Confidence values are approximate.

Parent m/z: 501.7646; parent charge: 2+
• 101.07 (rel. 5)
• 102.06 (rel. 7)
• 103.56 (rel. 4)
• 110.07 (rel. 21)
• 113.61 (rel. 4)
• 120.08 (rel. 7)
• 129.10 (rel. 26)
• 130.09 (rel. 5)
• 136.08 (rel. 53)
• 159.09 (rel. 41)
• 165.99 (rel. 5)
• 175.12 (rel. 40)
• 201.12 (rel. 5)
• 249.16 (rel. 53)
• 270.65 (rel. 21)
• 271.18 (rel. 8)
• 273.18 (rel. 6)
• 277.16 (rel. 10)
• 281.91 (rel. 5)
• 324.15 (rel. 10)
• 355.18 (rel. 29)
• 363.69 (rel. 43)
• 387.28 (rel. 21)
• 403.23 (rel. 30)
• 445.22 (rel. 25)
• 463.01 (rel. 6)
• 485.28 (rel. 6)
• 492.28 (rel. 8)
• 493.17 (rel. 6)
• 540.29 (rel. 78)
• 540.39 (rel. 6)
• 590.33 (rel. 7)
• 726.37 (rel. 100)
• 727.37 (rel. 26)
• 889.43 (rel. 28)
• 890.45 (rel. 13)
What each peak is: 175.12 = y1, 403.23 = y3, 540.29 = y4, 270.65 = y4++, 726.37 = y5, 363.69 = y5++, 889.43 = y6, 445.22 = y6++, 277.16 = b2, 355.18 = y5-NH3++, 249.16 = a2, 324.15 = internal WH, 110.07 = immonium H, 136.08 = immonium Y, 159.09 = immonium W
Leading candidate: LYWHLDR (99%)
Modifications: none; Elemental formula: C48H67N13O11; Calculated monoisotopic mass: 1001.5083 Da; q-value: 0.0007; Measured neutral mass: 1001.515 Da

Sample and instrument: Mid-exponential cells pelleted, sonicated, reduced (DTT), urea-denatured, acrylamide-alkylated, protein aggregation capture on magnetic beads, on-bead trypsin digestion, C8 cleanup; label-free nLC-MS/MS on Orbitrap Exploris 480. Sample details: material: cells; genotype: wild type; treatment: electron donor: ethanol; dose: 20 mM; medium: sulfate basal medium with cobalt and vitamin B12; time: mid-exponential phase. Enzyme used for proteolysis: trypsin. These are HCD spectra acquired on Orbitrap Exploris 480.